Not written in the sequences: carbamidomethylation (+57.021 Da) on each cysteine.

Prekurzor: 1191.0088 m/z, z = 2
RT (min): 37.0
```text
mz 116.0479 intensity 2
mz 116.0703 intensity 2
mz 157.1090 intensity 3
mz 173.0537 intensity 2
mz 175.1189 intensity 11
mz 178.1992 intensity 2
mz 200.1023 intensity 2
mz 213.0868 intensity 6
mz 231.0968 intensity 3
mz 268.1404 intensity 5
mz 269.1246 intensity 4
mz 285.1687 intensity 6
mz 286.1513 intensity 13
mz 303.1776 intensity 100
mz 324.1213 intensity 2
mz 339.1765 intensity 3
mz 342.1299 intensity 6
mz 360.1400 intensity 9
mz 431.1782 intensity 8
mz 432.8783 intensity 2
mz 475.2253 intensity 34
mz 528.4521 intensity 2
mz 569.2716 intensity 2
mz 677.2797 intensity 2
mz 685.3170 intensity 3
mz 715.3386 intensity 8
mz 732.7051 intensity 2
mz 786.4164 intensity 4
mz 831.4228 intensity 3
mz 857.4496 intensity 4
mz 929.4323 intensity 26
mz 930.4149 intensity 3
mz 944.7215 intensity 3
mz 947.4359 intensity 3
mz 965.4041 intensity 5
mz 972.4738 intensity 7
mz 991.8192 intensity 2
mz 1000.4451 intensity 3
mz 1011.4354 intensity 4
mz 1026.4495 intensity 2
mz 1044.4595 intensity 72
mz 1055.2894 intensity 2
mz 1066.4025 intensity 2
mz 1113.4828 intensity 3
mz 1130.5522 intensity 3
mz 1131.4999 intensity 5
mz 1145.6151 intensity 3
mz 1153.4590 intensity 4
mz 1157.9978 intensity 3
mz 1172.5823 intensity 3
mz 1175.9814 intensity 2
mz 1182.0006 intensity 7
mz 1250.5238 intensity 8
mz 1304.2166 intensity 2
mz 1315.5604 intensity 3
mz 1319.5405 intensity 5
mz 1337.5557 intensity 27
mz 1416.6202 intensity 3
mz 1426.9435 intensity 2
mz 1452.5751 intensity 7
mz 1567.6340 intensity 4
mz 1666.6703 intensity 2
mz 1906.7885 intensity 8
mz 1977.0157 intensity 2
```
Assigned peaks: 175.1189 = y_1 +R | 303.1776 = y_2 +Q | 475.2253 = y_4 +GD | 677.2797 = y_6 +SD | 965.4041 = y_10 | 1153.4590 = y_12 +ST | 1250.5238 = y_13 +P | 1337.5557 = y_14 +S | 1452.5751 = y_15 +D | 1567.6340 = y_16 +D | 1666.6703 = y_17 +V | 1011.4354 = y_20++ +AQR | 231.0968 = b_2 +[Acetyl]-ST | 360.1400 = b_3 +E | 431.1782 = b_4 +A | 715.3386 = b_6 +QR | 929.4323 = b_8 +VD | 1044.4595 = b_9 +D | 1131.4999 = b_10 +S | 1315.5604 = b_12 +PS | 1416.6202 = b_13 +T | 1906.7885 = b_19 | 157.1090 = y_1-H2O | 285.1687 = y_2-H2O | 286.1513 = y_2-NH3 | 1319.5405 = y_14-H2O | 213.0868 = b_2-H2O | 342.1299 = b_3-H2O | 1026.4495 = b_9-H2O | 1113.4828 = b_10-H2O | 1182.0006 = parent-H2O++ | 173.0537 = internal DG | 200.1023 = internal AQ
Peptide: [Acetyl]-STEAQRVDDSPSTSGGSSDGDQR
ID confidence: confident, 99%
PTMs: acetylation on the N-terminus
Calculated monoisotopic mass: 2380.0011 Da
Explained intensity: 82%
Bond coverage: 15 of 22
Source protein: Ubiquitin-conjugating enzyme E2 E2 (Ube2e2, Q91W82)
Protein's organism: Mus musculus
Observed mass: 2380.003 Da

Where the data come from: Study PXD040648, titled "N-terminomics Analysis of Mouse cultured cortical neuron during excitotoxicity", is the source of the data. In terms of species, the sample is from Mus musculus. The study asks which neuronal proteins are proteolytically processed during glutamate-induced excitotoxicity, using N-terminomics (TAILS) on cultured mouse cortical neurons. Untreated neurons and neurons treated with 100 µM glutamate, with or without 20 µM calpeptin, for 30 or 240 min were differentially dimethyl-labelled and combined 1:1, in three biological replicates. These runs appear to be fractions of a calpeptin plus glutamate, 240 min, replicate 3 mix. RIPA lysates, acetone precipitation, reduction/alkylation, light/heavy formaldehyde dimethylation, 1:1 mixing, trypsin digestion, polyglycerol-aldehyde negative selection of N-terminal peptides (TAILS), SDB-RPS desalting, fractionation, LC-MS/MS on LTQ-Orbitrap. Experimental condition: strain: C57BL/6; material: primary cortical neurons (embryonic, 7 days in vitro); medium: neurobasal medium with B27; extract: N-terminal peptide enrichment (TAILS); fraction: fraction 1. enzyme=trypsin. Which instrument and fragmentation? LTQ Orbitrap and HCD.